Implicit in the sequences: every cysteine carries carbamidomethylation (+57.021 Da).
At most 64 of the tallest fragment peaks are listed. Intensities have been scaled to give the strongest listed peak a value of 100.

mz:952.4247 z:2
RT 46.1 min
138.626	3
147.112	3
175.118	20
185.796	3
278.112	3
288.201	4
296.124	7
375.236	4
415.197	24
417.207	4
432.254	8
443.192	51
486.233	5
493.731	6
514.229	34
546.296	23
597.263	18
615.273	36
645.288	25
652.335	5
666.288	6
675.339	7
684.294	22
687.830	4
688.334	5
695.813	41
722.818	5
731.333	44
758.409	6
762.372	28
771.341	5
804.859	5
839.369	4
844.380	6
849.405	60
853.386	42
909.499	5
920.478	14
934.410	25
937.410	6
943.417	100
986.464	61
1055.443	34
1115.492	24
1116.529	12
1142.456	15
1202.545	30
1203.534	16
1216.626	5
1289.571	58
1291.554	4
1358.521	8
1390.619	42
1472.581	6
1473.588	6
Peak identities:
* 175.12 = y(1)
* 288.20 = y(2)
* 375.24 = y(3)
* 432.25 = y(4)
* 546.30 = y(5)
* 675.34 = y(6)
* 762.37 = y(7)
* 849.41 = y(8)
* 986.46 = y(9)
* 493.73 = y(9)++
* 1115.49 = y(10)
* 1202.55 = y(11)
* 1289.57 = y(12)
* 645.29 = y(12)++
* 1390.62 = y(13)
* 695.81 = y(13)++
* 731.33 = y(14)++
* 804.86 = y(15)++
* 853.39 = y(16)++
* 296.12 = b(3)
* 443.19 = b(4)
* 514.23 = b(5)
* 615.27 = b(6)
* 1055.44 = b(10)
* 1142.46 = b(11)
* 1472.58 = b(14)
* 722.82 = y(14)-NH3++
* 844.38 = y(16)-H2O++
* 278.11 = b(3)-H2O
* 597.26 = b(6)-H2O
* 684.29 = b(7)-H2O
* 771.34 = b(8)-H2O
* 415.20 = a(4)
* 486.23 = a(5)
* 943.42 = p-H2O++
* 1473.59 = b(14) isotope
Putative peptide: (pyro)-QSPFATSSEHSSENGSLR - 99%
Mods: cyclisation to pyroglutamate on the N-terminus
Chemical formula: C78H118N24O32
Calculated monoisotopic mass: 1902.8344 Da
Precursor mass error: +0.2 ppm
Share of listed intensity explained: 87%
Bonds covered: 16 of 17
Protein match: B-cell lymphoma/leukemia 11B (BCL11B, Q9C0K0)
Protein positions: 734-751
Species: Homo sapiens
Observed mass: 1902.835 Da
Stretches of unproven order: Q1-S2

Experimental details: The origin of the sample is Homo sapiens. The sample: strain: U2OS; treatment: hydroxyurea; time: 24 h; extract: His10-SUMO-2 conjugate purification (denaturing). The digestion used trypsin. Fragmentation mode: HCD.